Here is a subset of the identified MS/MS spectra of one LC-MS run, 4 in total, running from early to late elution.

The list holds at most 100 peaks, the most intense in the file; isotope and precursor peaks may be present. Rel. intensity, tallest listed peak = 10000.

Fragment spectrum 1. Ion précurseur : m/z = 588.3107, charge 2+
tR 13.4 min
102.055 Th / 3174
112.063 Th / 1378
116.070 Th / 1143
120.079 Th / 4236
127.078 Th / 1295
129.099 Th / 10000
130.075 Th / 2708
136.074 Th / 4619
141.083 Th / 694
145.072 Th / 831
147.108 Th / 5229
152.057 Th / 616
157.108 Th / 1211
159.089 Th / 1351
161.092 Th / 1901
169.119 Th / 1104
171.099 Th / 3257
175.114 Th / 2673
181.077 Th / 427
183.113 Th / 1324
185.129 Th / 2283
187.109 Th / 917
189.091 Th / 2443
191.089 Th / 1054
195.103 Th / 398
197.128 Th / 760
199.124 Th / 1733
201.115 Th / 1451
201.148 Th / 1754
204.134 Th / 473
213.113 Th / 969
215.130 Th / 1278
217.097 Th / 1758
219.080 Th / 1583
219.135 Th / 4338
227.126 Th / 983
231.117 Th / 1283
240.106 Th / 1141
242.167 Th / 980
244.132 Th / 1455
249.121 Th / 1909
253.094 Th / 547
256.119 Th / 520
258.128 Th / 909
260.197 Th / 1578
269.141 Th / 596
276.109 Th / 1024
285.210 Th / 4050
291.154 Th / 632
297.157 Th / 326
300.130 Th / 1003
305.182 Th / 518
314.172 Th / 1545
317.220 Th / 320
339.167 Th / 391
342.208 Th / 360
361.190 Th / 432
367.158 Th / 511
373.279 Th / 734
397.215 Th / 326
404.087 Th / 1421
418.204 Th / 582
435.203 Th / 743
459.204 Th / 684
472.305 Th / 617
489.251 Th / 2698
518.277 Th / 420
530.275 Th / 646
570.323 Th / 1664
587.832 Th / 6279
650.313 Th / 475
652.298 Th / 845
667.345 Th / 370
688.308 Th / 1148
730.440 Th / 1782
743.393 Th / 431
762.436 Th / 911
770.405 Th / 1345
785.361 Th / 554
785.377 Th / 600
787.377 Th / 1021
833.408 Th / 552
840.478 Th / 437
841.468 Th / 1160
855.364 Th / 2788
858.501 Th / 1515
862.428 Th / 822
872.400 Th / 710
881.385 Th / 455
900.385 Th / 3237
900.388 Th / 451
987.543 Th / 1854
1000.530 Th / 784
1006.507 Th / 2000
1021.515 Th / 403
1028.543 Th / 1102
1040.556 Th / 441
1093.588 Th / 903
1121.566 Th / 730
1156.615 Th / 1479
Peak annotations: imm E (102.055), b2 (189.091), a2 (161.092), y8 (987.543), y6 (730.440), y2 (260.197), y7 (858.501), y7-NH3 (841.468), y3 (373.279), y7-H2O (840.478)
Sequence: TSEQEEVILK (90%)

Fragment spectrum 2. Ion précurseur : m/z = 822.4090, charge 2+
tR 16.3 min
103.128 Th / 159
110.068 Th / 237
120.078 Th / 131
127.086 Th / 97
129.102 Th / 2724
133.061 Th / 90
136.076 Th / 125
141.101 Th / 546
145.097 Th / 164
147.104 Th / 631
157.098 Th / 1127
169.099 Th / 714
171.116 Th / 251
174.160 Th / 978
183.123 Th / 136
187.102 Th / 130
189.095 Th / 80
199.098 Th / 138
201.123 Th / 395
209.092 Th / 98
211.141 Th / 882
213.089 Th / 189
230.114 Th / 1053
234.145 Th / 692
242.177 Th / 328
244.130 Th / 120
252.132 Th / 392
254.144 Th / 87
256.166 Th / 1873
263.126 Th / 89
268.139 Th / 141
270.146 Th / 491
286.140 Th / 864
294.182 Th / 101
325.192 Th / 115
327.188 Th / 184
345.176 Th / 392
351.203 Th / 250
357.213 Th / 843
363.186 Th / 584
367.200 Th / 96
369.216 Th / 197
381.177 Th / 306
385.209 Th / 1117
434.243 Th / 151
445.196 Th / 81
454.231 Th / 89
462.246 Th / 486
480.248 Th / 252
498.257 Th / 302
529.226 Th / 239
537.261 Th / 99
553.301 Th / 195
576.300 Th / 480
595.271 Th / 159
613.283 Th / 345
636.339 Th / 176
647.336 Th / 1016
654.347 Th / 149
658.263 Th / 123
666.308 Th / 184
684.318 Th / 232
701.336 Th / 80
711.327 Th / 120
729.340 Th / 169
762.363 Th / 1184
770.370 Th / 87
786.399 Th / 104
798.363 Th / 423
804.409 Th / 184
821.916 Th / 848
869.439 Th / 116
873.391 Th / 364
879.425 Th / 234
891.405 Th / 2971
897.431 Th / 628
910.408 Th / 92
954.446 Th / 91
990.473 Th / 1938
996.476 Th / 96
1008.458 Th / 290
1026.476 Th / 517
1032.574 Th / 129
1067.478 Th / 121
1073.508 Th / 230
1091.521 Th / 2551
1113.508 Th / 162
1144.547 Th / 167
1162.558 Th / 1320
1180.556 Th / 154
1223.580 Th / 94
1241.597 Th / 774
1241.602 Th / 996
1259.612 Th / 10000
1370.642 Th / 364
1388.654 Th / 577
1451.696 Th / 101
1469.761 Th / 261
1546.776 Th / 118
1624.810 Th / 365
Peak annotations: y12 (1259.612), y8 (891.405), a2 (129.102), y10 (1091.521), y9 (990.473), b3 (256.166), y11 (1162.558), y7 (762.363), b2 (157.098), b4 (385.209), y6 (647.336), y12-H2O (1241.602), internal-GVE (286.140), a4 (357.213), internal-PA (169.099), y2 (234.145), y3 (363.186), y13 (1388.654), internal-PA-CO (141.101), internal-PAT (270.146), y5 (576.300), internal-TV (201.123), y3-H2O (345.176), internal-PAT-H2O (252.132), y8-H2O (873.391), y13-H2O (1370.642), internal-PATVED (613.283), internal-PATVE (498.257), y10-H2O (1073.508), internal-PATV (369.216), b6 (553.301), b7-H2O (636.339), y11-H2O (1144.547), b7 (654.347), y10-H2O(2+) (537.261), b4-H2O (367.200), internal-TVED (445.196)
Sequence: VGVEPATVEDANVESK (99%)

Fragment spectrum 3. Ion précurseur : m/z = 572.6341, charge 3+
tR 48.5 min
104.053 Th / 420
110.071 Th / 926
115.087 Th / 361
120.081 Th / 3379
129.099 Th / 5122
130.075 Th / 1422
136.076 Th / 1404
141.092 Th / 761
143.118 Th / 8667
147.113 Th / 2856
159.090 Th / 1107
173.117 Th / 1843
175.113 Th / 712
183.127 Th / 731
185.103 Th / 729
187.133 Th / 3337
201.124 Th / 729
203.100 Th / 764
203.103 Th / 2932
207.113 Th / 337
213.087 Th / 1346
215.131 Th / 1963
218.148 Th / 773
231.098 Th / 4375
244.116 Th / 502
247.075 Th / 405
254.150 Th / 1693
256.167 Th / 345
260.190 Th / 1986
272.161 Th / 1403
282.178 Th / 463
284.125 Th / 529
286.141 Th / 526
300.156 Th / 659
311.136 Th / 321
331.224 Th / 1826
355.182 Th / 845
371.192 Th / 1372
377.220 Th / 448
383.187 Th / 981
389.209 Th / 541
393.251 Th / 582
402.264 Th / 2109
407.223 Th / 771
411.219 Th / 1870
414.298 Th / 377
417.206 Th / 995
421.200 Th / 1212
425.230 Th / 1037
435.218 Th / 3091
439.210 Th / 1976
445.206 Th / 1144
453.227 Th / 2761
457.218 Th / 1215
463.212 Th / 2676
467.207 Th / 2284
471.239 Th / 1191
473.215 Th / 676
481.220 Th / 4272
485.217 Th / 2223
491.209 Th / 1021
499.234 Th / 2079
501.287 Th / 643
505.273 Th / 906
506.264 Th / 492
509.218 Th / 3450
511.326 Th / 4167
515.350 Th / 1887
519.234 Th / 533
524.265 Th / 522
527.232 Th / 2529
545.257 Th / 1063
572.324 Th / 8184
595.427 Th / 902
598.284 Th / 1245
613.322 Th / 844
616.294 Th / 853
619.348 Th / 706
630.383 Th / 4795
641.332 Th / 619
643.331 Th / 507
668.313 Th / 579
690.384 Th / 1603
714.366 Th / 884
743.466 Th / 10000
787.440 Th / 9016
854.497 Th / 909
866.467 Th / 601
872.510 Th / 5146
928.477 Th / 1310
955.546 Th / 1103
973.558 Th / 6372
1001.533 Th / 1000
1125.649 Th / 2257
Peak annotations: y7 (787.440), y1 (147.113), y6 (690.384), b7-H2O (598.284), b6 (545.257), y9 (1001.533), b7 (616.294), y12-NH3(2+) (613.322), y5 (619.348), b3-H2O (284.125), y4 (506.264), y3 (377.220), imm M (104.053)
Sequence: ATETAAAVDVPALEMVK (90%)

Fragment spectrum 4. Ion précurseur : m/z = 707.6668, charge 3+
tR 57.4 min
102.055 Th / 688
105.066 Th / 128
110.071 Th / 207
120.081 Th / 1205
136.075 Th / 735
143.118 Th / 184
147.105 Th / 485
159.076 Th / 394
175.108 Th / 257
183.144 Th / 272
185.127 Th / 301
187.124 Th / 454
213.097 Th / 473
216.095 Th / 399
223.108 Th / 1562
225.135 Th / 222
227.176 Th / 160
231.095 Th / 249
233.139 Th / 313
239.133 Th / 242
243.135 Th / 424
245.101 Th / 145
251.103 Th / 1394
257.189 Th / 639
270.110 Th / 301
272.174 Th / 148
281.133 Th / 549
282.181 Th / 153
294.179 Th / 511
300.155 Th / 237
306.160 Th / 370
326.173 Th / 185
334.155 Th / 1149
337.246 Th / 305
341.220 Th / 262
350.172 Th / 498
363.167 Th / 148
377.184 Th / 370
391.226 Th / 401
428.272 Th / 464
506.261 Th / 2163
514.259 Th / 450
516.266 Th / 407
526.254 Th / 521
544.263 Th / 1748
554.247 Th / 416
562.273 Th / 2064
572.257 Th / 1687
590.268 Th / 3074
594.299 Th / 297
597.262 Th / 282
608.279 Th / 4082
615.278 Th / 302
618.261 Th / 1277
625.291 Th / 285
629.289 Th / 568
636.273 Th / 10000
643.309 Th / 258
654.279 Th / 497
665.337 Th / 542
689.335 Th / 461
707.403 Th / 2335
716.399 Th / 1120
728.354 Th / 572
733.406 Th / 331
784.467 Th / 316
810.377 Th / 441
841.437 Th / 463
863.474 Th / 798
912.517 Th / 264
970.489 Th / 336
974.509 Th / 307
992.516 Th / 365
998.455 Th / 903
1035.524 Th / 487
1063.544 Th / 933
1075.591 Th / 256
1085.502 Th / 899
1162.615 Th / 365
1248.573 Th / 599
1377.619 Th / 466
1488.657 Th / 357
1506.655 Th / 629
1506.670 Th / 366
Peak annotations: y9 (1085.502), imm Y (136.075), imm E (102.055), y12 (1506.655), y10 (1248.573), y6 (728.354), y5 (629.289), y11 (1377.619), y7 (841.437), y4 (514.259), y13(2+) (810.377), b2 (159.076), y12-H2O (1488.657), y8 (970.489), b3-H2O (270.110), imm H (110.071)
Sequence: GTETLIEEYDELVDHTEK (90%)

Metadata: The digesting enzyme was trypsin.